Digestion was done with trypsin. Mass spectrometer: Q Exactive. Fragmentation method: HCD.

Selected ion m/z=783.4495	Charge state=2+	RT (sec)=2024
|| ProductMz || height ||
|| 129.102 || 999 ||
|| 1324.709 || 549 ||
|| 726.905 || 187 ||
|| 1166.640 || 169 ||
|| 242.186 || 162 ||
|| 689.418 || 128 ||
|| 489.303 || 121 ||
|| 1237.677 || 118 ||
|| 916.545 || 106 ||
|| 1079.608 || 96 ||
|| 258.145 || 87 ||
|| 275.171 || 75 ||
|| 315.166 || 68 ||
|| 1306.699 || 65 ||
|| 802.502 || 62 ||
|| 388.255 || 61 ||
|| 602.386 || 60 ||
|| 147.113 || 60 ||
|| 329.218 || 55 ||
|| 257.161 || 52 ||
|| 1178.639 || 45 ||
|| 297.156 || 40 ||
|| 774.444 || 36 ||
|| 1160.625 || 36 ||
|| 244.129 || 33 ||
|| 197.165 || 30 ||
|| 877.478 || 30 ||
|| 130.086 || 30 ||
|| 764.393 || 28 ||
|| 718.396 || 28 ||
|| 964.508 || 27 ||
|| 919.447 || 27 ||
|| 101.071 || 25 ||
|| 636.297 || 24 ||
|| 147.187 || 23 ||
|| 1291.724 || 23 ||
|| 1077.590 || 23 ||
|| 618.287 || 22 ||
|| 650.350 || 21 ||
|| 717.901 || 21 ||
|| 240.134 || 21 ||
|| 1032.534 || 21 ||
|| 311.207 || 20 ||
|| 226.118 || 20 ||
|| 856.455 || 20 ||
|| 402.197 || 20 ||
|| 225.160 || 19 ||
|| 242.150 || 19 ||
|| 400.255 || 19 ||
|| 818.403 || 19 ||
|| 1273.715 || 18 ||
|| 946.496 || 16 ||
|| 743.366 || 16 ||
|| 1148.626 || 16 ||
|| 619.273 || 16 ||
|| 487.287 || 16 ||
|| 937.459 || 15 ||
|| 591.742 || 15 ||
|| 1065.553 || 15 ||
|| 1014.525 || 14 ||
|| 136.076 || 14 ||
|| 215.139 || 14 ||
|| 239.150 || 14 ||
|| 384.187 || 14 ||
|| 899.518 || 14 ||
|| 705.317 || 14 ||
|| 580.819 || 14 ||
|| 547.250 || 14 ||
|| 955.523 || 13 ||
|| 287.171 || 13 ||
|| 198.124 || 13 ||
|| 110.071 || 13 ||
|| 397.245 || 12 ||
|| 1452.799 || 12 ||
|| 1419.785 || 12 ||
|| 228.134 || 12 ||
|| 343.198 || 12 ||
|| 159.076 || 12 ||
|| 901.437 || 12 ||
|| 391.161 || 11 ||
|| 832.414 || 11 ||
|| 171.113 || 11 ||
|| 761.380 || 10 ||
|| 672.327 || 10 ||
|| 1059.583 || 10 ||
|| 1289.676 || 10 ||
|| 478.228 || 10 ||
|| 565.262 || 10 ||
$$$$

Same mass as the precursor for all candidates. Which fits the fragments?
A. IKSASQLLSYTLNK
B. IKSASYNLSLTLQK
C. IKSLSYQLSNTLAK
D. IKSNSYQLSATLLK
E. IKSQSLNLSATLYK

B, peptide IKSASYNLSLTLQK.

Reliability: 99%
Interpreted peaks: 101.071: Imm-Q, 129.102: y1-H2O, 130.086: y1-NH3, 136.076: Imm-Y, 147.113: y1, 159.076: internal-SA, 215.139: internal-LT, 225.160: b2-NH3, 228.134: internal-NL, 242.150: internal-LQ, 242.186: b2, 257.161: y2-H2O, 258.145: y2-NH3, 275.171: y2, 287.171: internal-KSA, 297.156: internal-NLS-H2O, 311.207: b3-H2O, 315.166: internal-NLS, 329.218: b3, 343.198: internal-TLQ, 388.255: y3, 400.255: b4, 478.228: internal-SYNL, 487.287: b5, 489.303: y4, 580.819: b11-H2O²⁺, 602.386: y5, 650.350: b6, 689.418: y6, 717.901: y13-H2O²⁺, 718.396: y13-NH3²⁺, 726.905: y13²⁺, 764.393: b7, 774.444: prec-H2O²⁺, 802.502: y7, 877.478: b8, 899.518: y8-NH3, 916.545: y8, 946.496: b9-H2O, 964.508: b9, 1059.583: b10-H2O, 1077.590: b10, 1079.608: y9, 1148.626: y10-H2O, 1160.625: b11-H2O, 1166.640: y10, 1178.639: b11, 1237.677: y11, 1273.715: b12-H2O, 1291.724: b12, 1306.699: y12-H2O, 1324.709: y12, 1419.785: b13, 1452.799: y13